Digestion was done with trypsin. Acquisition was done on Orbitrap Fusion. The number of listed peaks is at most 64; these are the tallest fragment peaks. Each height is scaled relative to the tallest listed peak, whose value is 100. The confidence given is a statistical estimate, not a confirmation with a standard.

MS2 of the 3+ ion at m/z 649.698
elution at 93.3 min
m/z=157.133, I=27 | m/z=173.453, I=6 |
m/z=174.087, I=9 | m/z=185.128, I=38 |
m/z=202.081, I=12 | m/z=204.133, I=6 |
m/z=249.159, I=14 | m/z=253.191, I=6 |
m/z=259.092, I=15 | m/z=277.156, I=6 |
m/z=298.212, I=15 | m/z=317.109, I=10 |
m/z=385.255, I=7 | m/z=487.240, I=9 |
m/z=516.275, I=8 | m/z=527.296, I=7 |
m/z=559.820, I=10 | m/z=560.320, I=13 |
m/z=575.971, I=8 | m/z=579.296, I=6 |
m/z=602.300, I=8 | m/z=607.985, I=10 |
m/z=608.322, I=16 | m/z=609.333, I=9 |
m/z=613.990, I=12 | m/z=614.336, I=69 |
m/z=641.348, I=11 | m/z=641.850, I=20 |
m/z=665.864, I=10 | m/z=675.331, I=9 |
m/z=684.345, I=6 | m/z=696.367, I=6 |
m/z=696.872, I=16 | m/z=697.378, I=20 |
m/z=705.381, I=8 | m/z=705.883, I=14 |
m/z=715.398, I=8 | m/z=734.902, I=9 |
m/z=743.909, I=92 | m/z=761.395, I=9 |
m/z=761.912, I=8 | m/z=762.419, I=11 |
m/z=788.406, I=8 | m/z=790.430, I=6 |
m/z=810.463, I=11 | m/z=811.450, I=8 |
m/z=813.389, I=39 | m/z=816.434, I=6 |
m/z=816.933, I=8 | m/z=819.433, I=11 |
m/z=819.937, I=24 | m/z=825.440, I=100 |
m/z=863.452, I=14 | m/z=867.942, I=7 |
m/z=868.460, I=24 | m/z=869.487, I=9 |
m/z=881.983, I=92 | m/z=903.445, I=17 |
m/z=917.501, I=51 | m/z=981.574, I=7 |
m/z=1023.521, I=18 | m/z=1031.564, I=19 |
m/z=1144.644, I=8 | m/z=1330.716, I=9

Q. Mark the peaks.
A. 790.430 y6, 1031.564 y8, 1330.716 y11, 665.864 y11 2+, 715.398 y12 2+, 743.909 y13 2+, 825.440 y14 2+, 881.983 y15 2+, 917.501 y16 2+, 185.128 b2, 298.212 b3, 734.902 y13-H2O 2+, 816.434 y14-H2O 2+, 816.933 y14-NH3 2+, 157.133 a2, 249.159 int(LY-CO), 259.092 int(EE), 277.156 int(LY)

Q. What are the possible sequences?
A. IALYGVDALIQEKKEEK (99%)